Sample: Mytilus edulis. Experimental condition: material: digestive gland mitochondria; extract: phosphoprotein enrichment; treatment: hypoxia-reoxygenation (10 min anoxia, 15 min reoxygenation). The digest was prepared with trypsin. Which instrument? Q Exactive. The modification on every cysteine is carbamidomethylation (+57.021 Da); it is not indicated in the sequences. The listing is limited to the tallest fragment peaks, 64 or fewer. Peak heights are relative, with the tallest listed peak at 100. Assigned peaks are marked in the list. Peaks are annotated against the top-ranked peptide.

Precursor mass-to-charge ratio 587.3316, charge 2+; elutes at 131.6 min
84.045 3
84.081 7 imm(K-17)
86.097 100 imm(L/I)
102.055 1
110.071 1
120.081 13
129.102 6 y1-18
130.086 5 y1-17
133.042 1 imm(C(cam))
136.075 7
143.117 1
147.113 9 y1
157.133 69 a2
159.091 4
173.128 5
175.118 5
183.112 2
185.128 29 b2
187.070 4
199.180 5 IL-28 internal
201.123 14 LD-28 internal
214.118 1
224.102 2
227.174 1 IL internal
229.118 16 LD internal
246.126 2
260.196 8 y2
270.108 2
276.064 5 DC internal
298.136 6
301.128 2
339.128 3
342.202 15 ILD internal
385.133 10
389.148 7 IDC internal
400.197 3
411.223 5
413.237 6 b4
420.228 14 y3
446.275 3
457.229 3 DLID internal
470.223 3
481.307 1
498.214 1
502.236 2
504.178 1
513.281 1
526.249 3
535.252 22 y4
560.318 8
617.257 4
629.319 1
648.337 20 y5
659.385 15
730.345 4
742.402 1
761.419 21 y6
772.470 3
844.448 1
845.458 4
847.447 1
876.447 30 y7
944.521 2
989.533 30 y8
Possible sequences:
1. AILDLIDCIK (0.99)
Monoisotopic mass: 1172.6475 Da; Cleavages seen: 8 of 9; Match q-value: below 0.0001; Species: Mytilus edulis; Neutral mass: 1172.649 Da; Stretches of unproven order: A1-I2